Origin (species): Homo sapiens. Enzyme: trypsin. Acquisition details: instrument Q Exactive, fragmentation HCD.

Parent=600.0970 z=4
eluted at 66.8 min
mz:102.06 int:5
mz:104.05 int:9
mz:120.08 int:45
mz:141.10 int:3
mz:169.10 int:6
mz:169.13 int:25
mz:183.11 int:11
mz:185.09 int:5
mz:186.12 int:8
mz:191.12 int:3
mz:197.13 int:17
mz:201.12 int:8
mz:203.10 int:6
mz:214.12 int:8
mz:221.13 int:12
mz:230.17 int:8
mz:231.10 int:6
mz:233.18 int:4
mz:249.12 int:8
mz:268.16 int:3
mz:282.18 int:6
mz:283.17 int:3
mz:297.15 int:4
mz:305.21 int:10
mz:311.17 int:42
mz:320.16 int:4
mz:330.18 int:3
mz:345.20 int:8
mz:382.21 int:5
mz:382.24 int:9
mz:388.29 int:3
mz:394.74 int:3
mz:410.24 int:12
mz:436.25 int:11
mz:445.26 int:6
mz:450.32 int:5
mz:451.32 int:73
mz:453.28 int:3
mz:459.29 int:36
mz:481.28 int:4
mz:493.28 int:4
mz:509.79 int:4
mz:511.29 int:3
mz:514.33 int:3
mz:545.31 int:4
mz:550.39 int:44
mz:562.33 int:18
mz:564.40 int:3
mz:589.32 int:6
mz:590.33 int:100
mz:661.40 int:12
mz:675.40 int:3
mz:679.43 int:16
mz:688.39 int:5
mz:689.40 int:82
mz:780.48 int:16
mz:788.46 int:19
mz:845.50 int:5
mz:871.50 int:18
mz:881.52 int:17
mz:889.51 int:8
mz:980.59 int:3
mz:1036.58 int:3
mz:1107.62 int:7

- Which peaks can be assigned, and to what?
  590.33,b3
689.40,b4
451.32,y1
120.08,imm F
550.39,y2
311.17,PVN internal
459.29,b2
169.13,PV-CO internal
788.46,b5
562.33,a3
871.50,b6-H2O
881.52,y5
197.13,PV internal
679.43,y3
780.48,y4
410.24,PVNV internal
661.40,a4
221.13,TF-CO internal
183.11,VT-H2O internal
305.21,cleaved tag
104.05,imm M
249.12,TF internal
214.12,VN internal
201.12,VT internal
186.12,VN-CO internal
889.51,b6
1107.62,b8
169.10,AP internal
203.10,TT internal
231.10,TE internal
185.09,TT-H2O internal
382.21,APVN internal
102.06,imm E
320.16,TFA internal
141.10,AP-CO internal
1036.58,b7
980.59,y6
511.29,PVNVT internal
268.16,APV internal

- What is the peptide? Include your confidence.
  [TMTpro]-PGMVVTFAPVNVTTEVK[TMTpro]
Reliability: 99%